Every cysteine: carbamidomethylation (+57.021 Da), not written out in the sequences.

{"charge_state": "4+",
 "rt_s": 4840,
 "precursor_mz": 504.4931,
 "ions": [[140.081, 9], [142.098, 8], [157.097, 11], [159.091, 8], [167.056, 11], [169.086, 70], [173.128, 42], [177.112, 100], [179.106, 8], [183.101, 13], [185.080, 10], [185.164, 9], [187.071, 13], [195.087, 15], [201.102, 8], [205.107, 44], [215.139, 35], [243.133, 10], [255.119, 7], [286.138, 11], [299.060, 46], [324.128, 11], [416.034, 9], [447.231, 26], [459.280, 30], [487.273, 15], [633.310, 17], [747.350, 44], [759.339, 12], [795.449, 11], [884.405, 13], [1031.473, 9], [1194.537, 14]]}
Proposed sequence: LEGVVGHEYFHNWTGNR
Reliability: 0.99
Formula: C91H127N27O26; Error: -0.6 ppm; Share of listed intensity explained: 30%; Cleavages seen: 8 of 16; Taxon: Chlamydomonas reinhardtii; Order not fixed by the main ion series: L1-E2, G3-V5, G6-E8, T14-R17
Matched peaks: 447.231 y(4), 633.310 y(5), 747.350 y(6), 884.405 y(7), 1031.473 y(8), 1194.537 y(9), 759.339 y(12)(2+), 243.133 b(2), 215.139 a(2), 286.138 internal EGV, 324.128 internal GHE, 159.091 imm(W)

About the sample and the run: The sample was taken from Chlamydomonas reinhardtii. Conditions of this sample: material: soluble secretome of mating gametes; extract: SDS-PAGE gel slice, tryptic digest. Protein digestion was performed with trypsin. The mass spectrometer was Orbitrap Fusion.